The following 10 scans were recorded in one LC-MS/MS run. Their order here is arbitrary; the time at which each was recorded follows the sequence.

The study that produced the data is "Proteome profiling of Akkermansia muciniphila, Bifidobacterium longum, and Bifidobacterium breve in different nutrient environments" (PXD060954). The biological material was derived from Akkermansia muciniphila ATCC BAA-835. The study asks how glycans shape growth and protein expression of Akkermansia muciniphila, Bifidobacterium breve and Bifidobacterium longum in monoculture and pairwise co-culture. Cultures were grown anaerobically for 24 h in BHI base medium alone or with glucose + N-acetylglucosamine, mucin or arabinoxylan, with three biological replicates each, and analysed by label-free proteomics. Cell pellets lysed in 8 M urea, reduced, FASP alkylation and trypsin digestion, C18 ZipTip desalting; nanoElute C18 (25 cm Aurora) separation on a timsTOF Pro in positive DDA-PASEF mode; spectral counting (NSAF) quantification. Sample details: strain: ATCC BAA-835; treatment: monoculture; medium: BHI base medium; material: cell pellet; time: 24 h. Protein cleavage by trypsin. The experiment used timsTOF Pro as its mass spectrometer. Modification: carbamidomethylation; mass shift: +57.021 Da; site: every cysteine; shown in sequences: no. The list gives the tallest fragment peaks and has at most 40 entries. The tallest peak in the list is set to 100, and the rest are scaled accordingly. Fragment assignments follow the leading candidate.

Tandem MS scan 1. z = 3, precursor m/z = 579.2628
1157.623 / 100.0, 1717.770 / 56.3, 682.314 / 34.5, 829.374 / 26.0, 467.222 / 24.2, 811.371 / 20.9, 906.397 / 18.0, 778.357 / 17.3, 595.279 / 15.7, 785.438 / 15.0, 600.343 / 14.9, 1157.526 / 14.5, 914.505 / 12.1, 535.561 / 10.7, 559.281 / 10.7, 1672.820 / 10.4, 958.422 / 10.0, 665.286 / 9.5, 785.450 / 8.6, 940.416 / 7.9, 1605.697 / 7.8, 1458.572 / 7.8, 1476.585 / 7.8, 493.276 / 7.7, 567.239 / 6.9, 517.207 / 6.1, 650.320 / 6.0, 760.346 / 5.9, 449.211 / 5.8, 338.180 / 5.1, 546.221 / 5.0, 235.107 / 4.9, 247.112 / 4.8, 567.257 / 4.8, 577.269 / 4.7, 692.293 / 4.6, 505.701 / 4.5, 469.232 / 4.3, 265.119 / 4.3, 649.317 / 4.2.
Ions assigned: {"338.18": "y2+", "467.22": "y3+", "595.28": "y4+", "682.31": "y5+", "829.37": "y6+", "958.42": "y7+", "649.32": "b5+", "778.36": "b6+", "449.21": "y3-H2O+", "577.27": "y4-H2O+", "665.29": "y5-NH3+", "811.37": "y6-H2O+", "940.42": "y7-H2O+", "1476.59": "y11-H2O+", "469.23": "b4-NH3+", "760.35": "b6-H2O+"}
Candidates, best first:
1. LKDEYEEFSQEYR: near certain, 99%
tR = 13.3 min

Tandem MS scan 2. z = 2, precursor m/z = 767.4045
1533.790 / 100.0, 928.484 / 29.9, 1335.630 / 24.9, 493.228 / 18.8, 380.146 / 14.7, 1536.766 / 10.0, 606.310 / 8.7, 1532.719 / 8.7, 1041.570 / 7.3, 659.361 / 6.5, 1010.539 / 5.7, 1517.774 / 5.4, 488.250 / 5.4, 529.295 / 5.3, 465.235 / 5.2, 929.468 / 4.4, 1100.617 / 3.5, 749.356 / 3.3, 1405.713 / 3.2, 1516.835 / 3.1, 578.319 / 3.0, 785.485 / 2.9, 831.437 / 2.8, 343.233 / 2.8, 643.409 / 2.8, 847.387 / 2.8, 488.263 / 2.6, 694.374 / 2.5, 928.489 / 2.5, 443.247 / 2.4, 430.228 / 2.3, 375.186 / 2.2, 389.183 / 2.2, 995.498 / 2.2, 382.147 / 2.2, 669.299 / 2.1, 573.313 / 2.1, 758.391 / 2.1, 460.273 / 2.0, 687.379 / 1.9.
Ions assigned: {"694.37": "y6+", "831.44": "y7+", "928.49": "y8+", "1041.57": "y9+", "659.36": "y11++", "380.15": "b3+", "493.23": "b4+", "606.31": "b5+", "465.24": "a4+", "578.32": "a5+", "758.39": "precursor-H2O++", "1533.79": "precursor+", "669.30": "int. PHVDGY"}
Candidates, best first:
1. SEYILPHVDGYLK: very likely, 90%
tR = 18.2 min

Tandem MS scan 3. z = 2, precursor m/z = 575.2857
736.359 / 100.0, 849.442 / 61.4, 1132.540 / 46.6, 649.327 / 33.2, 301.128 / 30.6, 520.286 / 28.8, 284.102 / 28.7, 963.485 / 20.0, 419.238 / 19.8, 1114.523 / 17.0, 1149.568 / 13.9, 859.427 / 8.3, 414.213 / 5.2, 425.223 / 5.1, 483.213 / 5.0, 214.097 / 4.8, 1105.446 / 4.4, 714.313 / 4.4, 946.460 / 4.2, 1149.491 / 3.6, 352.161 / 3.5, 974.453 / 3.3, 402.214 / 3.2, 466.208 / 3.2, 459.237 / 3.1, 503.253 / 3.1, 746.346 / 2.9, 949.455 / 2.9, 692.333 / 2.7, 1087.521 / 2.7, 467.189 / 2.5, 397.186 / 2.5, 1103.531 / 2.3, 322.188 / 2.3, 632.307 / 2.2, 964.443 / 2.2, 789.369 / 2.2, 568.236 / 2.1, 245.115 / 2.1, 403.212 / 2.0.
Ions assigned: {"322.19": "y2+", "419.24": "y3+", "520.29": "y4+", "649.33": "y5+", "736.36": "y6+", "849.44": "y7+", "425.22": "y7++", "963.49": "y8+", "301.13": "b2+", "414.21": "b3+", "402.21": "y3-NH3+", "632.31": "y5-NH3+", "946.46": "y8-NH3+", "284.10": "b2-NH3+", "397.19": "b3-NH3+", "1149.57": "precursor+"}
Candidates, best first:
1. WNISETPFR: near certain, 99%
tR = 18.7 min

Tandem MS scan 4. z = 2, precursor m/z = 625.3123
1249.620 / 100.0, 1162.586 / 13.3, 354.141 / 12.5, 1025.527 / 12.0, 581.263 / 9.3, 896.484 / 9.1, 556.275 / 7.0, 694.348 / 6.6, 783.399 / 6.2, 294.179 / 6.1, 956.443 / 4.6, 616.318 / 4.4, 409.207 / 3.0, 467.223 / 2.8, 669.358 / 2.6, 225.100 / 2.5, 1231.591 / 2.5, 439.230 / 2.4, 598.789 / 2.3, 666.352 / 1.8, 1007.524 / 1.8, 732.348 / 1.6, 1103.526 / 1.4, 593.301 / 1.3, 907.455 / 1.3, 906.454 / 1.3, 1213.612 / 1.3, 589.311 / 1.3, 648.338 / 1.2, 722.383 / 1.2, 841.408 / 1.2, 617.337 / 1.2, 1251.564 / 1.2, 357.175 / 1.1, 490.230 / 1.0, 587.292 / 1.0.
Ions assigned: {"294.18": "y2+", "409.21": "y3+", "556.28": "y4+", "669.36": "y5+", "783.40": "y6+", "896.48": "y7+", "1025.53": "y8+", "1162.59": "y9+", "225.10": "b2+", "354.14": "b3+", "467.22": "b4+", "581.26": "b5+", "694.35": "b6+", "956.44": "b8+", "1007.52": "y8-H2O+", "439.23": "a4+", "666.35": "a6+", "1249.62": "precursor+", "357.18": "int. EIN", "490.23": "int. NIFD"}
Candidates, best first:
1. SHEINIFDFK: near certain, 99%
tR = 19.4 min

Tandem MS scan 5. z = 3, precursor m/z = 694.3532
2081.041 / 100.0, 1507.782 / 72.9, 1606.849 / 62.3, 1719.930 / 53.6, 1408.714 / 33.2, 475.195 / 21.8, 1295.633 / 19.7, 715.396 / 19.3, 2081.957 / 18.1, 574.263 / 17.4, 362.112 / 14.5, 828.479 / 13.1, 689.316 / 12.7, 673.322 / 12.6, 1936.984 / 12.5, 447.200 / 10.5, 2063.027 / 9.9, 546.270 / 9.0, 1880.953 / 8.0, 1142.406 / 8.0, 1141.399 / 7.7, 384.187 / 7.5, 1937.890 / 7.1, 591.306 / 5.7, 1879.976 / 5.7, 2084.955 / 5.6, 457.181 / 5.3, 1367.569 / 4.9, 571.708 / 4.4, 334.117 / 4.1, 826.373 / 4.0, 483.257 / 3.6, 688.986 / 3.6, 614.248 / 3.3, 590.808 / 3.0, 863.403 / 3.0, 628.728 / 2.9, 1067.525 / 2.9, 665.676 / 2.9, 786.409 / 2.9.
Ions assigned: {"689.32": "y6+", "826.37": "y7+", "1067.53": "y9+", "590.81": "y10++", "1295.63": "y11+", "1408.71": "y12+", "1507.78": "y13+", "1606.85": "y14+", "1719.93": "y15+", "1879.98": "y16+", "1936.98": "y17+", "362.11": "b4+", "475.20": "b5+", "574.26": "b6+", "673.32": "b7+", "786.41": "b8+", "457.18": "b5-H2O+", "334.12": "a4+", "447.20": "a5+", "546.27": "a6+", "2081.04": "precursor+"}
Candidates, best first:
1. SGGCLVVLDLLQHGQEEAR: near certain, 99%
tR = 22.4 min

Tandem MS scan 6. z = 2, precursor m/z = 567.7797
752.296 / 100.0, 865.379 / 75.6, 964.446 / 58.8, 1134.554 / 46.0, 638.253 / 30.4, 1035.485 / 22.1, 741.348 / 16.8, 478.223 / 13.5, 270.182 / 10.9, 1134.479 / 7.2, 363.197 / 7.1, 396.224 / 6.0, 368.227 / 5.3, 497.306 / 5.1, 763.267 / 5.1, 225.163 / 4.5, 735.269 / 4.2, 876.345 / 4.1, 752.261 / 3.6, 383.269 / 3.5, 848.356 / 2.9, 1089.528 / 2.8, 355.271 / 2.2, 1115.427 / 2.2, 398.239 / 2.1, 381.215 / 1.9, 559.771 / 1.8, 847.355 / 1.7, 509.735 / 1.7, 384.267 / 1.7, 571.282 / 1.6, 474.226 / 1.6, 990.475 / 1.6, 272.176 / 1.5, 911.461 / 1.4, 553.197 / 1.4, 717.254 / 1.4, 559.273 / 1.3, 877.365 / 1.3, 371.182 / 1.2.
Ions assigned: {"363.20": "y3+", "478.22": "y4+", "638.25": "y5+", "752.30": "y6+", "865.38": "y7+", "964.45": "y8+", "1035.49": "y9+", "270.18": "b3+", "497.31": "b5+", "735.27": "y6-NH3+", "848.36": "y7-NH3+", "509.74": "y9-NH3++", "1134.55": "precursor+", "398.24": "int. AVLN"}
Candidates, best first:
1. VAVLNCDSTR: near certain, 99%
tR = 10.6 min

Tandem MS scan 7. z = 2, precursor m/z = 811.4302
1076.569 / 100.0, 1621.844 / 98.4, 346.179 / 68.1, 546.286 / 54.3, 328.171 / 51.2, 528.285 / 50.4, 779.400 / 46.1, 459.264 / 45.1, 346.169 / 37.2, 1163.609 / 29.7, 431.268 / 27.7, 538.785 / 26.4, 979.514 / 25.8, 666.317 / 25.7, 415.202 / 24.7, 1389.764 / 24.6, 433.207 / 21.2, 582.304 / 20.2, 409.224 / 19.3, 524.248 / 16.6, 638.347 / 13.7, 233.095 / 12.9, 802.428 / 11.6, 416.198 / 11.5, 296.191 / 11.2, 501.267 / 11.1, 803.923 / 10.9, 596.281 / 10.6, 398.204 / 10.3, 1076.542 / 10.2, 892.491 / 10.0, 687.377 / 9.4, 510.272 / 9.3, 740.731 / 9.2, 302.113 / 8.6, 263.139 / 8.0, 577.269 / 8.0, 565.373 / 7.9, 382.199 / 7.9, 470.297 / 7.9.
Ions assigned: {"409.22": "y3+", "524.25": "y4+", "666.32": "y6+", "779.40": "y7+", "892.49": "y8+", "979.51": "y9+", "1076.57": "y10+", "538.79": "y10++", "1163.61": "y11+", "582.30": "y11++", "1389.76": "y13+", "233.10": "b2+", "346.18": "b3+", "459.26": "b4+", "546.29": "b5+", "577.27": "y5-H2O+", "328.17": "b3-H2O+", "528.29": "b5-H2O+", "431.27": "a4+", "802.43": "precursor-H2O++"}
Candidates, best first:
1. MTIISPSLLAADFSR: near certain, 99%
tR = 25.0 min

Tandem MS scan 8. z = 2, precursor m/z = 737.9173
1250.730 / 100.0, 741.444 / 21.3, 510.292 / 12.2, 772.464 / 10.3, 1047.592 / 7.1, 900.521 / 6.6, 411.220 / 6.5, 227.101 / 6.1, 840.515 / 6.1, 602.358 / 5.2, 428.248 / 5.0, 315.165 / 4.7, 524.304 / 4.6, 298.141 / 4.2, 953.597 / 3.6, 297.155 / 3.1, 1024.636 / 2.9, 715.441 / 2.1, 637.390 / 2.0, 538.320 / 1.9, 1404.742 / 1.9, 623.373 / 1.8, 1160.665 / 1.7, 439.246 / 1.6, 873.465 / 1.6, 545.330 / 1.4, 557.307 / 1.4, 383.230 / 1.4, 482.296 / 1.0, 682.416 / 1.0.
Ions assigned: {"602.36": "y5+", "715.44": "y6+", "772.46": "y7+", "900.52": "y8+", "1047.59": "y9+", "524.30": "y9++", "1160.67": "y10+", "637.39": "y11++", "315.17": "b3+", "428.25": "b4+", "297.16": "b3-H2O+", "298.14": "b3-NH3+", "411.22": "b4-NH3+", "557.31": "b5-H2O+"}
Candidates, best first:
1. NSLLFQGISLINR: near certain, 99%
tR = 24.2 min

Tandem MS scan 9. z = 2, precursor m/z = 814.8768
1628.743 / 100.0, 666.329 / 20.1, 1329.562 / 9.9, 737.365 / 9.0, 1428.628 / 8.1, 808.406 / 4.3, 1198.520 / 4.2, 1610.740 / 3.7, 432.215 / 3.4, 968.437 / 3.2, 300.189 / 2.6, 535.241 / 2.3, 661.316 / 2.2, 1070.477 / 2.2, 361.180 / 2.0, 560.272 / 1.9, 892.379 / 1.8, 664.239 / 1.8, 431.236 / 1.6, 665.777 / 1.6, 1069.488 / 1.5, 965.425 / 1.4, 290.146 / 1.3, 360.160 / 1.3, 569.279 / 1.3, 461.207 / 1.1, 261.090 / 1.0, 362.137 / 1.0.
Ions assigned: {"290.15": "y2+", "361.18": "y3+", "432.22": "y4+", "569.28": "y5+", "666.33": "y6+", "737.37": "y7+", "808.41": "y8+", "968.44": "y9+", "1069.49": "y10+", "535.24": "y10++", "1198.52": "y11+", "1329.56": "y12+", "1428.63": "y13+", "300.19": "b3+", "431.24": "b4+", "560.27": "b5+", "661.32": "b6+", "892.38": "b8+", "1628.74": "precursor+", "261.09": "int. ME", "362.14": "int. MET", "461.21": "int. VMET"}
Candidates, best first:
1. SLVMETCAAPHAADR: near certain, 99%
tR = 11.9 min

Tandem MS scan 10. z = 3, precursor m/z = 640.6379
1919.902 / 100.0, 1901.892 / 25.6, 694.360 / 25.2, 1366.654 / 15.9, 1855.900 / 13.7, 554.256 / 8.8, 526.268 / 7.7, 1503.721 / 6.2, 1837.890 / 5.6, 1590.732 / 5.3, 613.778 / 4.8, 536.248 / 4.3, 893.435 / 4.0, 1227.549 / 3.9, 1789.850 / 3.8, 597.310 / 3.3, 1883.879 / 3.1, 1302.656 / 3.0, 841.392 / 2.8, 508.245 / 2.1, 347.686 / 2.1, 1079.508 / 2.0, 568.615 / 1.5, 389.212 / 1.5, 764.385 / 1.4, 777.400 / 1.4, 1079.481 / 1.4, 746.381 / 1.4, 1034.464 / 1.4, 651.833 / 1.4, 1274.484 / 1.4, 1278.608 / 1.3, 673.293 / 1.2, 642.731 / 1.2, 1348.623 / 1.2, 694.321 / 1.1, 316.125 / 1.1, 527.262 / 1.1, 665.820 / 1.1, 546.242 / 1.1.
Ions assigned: {"389.21": "y3+", "526.27": "y4+", "597.31": "y5+", "694.36": "y6+", "347.69": "y6++", "841.39": "y7+", "1366.65": "y11+", "1503.72": "y12+", "1590.73": "y13+", "568.62": "y14+++", "554.26": "b5+", "764.39": "b7+", "893.44": "b8+", "1079.51": "b9+", "613.78": "b10++", "777.40": "y7-CH4SO+", "1302.66": "y11-CH4SO+", "1348.62": "y11-H2O+", "536.25": "b5-H2O+", "746.38": "b7-H2O+", "1919.90": "precursor+"}
Candidates, best first:
1. ESLSHPIEWM[Oxidation]PAHVDR: near certain, 99%
tR = 14.0 min